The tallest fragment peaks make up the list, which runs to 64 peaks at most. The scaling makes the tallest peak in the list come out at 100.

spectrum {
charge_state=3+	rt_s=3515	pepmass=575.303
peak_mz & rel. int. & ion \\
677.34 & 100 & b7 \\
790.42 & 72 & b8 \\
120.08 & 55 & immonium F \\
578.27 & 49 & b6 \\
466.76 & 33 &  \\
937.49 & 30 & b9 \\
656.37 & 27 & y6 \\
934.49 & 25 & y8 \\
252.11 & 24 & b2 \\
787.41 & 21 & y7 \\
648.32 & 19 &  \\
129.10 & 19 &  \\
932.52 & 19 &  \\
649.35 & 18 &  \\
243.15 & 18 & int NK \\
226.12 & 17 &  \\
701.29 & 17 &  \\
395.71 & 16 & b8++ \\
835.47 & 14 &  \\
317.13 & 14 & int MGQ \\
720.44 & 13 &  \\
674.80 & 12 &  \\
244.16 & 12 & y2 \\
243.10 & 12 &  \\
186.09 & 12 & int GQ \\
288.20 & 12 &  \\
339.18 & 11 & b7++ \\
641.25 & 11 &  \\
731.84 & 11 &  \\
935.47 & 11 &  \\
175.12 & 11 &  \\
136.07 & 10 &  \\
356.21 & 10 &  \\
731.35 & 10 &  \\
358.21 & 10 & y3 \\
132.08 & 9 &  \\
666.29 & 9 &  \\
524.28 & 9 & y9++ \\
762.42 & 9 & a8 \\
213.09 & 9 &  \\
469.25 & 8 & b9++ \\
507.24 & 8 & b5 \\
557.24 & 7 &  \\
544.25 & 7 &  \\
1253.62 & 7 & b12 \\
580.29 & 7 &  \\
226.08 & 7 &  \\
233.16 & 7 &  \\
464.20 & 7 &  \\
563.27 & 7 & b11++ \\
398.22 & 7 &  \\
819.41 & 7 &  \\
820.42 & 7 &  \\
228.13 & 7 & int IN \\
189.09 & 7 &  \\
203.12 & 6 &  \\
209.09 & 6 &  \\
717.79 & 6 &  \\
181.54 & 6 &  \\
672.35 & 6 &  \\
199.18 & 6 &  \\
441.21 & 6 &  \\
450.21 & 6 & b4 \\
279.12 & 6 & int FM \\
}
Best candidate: HNPTGAVLFMGQINKP [very strong, 99%]
Modifications: none
From protein: Glia-derived nexin (SERPINE2, P07093)
Protein's organism: Homo sapiens

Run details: The sample derives from Homo sapiens. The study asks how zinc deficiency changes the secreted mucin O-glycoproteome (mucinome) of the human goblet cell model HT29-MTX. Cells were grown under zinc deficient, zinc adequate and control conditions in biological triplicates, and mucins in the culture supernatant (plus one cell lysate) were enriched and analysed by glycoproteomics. The proteins were cleaved with trypsin. Instrument used: Orbitrap Eclipse. Fragmentation used: HCD.